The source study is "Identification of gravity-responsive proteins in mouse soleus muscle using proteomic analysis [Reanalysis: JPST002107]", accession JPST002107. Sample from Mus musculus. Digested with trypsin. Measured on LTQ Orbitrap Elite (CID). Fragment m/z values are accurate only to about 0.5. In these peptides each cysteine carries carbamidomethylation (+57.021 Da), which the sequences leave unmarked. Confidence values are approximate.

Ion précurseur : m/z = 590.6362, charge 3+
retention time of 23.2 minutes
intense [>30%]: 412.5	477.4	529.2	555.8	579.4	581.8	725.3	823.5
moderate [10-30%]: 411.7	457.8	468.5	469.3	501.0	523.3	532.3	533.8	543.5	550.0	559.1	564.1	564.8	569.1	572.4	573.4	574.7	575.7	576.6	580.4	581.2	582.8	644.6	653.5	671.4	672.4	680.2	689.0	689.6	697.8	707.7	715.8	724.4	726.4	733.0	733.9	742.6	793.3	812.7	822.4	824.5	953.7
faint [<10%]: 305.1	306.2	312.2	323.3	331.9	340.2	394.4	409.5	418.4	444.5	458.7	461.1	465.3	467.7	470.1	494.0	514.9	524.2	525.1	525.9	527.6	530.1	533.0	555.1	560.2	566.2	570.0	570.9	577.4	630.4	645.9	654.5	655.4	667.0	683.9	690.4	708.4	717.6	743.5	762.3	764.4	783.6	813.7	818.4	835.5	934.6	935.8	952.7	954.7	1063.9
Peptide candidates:
- GQHAAEIQPLAQ[Ammonia-loss]SHATK (confidence 55%)
- GQHAAEIQ[Ammonia-loss]PLAQSHATK (confidence 10%)
These differ only in where the modification sits.
Measured neutral mass: 1768.887 Da
Ions assigned, taking the likeliest candidate: 725.3 = y7 | 468.5 = y9^2+ | 532.3 = y10^2+ | 653.5 = y12^2+ | 689.0 = y13^2+ | 724.4 = y14^2+ | 793.3 = y15^2+ | 529.2 = y15^3+ | 323.3 = b3 | 394.4 = b4 | 465.3 = b5 | 835.5 = b8 | 418.4 = b8^2+ | 559.1 = b11^2+ | 812.7 = b16^2+ | 305.1 = b3-H2O